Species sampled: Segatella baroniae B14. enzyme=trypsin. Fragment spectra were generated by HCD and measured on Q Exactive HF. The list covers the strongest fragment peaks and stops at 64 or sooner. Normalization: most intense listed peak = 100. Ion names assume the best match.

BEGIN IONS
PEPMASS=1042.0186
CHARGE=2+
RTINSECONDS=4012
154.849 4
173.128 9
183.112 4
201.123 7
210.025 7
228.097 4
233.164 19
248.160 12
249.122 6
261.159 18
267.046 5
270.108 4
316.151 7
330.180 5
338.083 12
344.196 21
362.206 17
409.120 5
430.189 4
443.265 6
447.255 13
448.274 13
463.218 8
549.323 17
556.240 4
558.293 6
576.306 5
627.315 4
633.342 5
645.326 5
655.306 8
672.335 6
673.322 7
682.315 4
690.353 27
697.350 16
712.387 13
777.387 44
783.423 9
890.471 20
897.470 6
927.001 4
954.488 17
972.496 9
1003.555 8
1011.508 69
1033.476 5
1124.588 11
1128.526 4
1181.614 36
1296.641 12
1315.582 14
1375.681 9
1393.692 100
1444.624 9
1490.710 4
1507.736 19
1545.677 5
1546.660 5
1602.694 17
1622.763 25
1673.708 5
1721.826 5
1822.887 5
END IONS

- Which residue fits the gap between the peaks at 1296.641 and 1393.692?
  Spacing 97.051 -> proline (P), residue mass 97.053.

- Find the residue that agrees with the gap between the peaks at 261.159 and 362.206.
  Gap: 101.047 | Match: threonine (T) | Residue mass: 101.048

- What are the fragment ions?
  248.160: y(2) +TK, 448.274: y(4) +SI, 549.323: y(5) +T, 712.387: y(6) +Y, 783.423: y(7) +A, 897.470: y(8) +N, 954.488: y(9) +G, 1011.508: y(10) +G, 1124.588: y(11) +L, 1181.614: y(12) +G, 1296.641: y(13) +D, 1393.692: y(14) +P, 697.350: y(14)++, 1507.736: y(15) +N, 1622.763: y(16) +D, 1721.826: y(17) +V, 1822.887: y(18) +T, 261.159: b(2) +IF, 362.206: b(3) +T, 576.306: b(5) +VD, 1375.681: y(14)-H2O, 1490.710: y(15)-NH3, 344.196: b(3)-H2O, 443.265: b(4)-H2O, 558.293: b(5)-H2O, 672.335: b(6)-H2O, 673.322: b(6)-NH3, 233.164: a(2), 173.128: int. TV-CO, 183.112: int. TV-H2O, 201.123: int. TV, 249.122: int. FT, 270.108: int. PDG, 316.151: int. TVD, 430.189: int. TVDN, 463.218: int. FTVD

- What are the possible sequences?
  IFTVDNPDGLGGNAYTSITK (firm)

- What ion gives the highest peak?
  Peak m/z 1393.692 -> y(14): the last 14 residues (PDGLGGNAYTSITK), charge 1+.

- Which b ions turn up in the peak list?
  b2, b3 and b5.

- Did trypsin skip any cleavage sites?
  Missed sites: 0.